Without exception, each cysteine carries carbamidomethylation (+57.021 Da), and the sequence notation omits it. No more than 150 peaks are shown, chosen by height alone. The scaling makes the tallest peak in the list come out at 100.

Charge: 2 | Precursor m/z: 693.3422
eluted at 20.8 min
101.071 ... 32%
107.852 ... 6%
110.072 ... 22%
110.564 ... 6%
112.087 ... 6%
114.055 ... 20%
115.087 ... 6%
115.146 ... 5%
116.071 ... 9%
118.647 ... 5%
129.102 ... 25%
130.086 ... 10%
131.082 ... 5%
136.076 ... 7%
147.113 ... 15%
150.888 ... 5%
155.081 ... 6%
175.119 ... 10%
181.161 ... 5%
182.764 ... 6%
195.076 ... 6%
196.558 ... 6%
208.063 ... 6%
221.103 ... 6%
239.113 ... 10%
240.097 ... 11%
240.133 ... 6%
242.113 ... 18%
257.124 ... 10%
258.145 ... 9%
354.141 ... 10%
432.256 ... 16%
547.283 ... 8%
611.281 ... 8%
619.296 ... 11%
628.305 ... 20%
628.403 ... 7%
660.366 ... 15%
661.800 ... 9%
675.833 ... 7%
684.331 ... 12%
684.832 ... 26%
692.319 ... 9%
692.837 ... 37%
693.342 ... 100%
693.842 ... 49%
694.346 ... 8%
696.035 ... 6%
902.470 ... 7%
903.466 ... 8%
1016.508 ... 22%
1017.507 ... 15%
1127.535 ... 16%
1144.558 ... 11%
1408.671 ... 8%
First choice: [+42.0106]-AQQNNQLDREK (99%)
Mods: acetylation on the N-terminus | Chemical formula: C55H92N20O22 | Monoisotopic mass: 1384.6695 Da | Bonds covered: 8 of 10 | Precursor neutral mass: 1384.670 Da | Residues the ladder does not order: N5-Q6, R9-E10
Annotated peaks: 101.071 is Imm-Q; 112.087 is Imm-R-NH3; 114.055 is b1+; 129.102 is y1-H2O+; 130.086 is y1-NH3+; 147.113 is y1+; 242.113 is b2+; 257.124 is QQ internal; 258.145 is y2-H2O+; 432.256 is y3+; 547.283 is y4+; 611.281 is b10-H2O++; 628.305 is y10-NH3++; 660.366 is y5+; 684.331 is prec-H2O++; 684.832 is prec-NH3++; 693.342 is prec++; 693.842 is prec++ isotope; 694.346 is prec++ 2nd isotope; 902.470 is y7+; 903.466 is y7+ isotope; 1016.508 is y8+; 1017.507 is y8+ isotope; 1127.535 is y9-NH3+; 1144.558 is y9+

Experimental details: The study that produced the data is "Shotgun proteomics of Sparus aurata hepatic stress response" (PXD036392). Taxon: Sparus aurata. Recorded for this sample: material: liver; trial: overcrowding; time: 54 days. Digestion was done with trypsin. For these measurements the instrument was Q Exactive.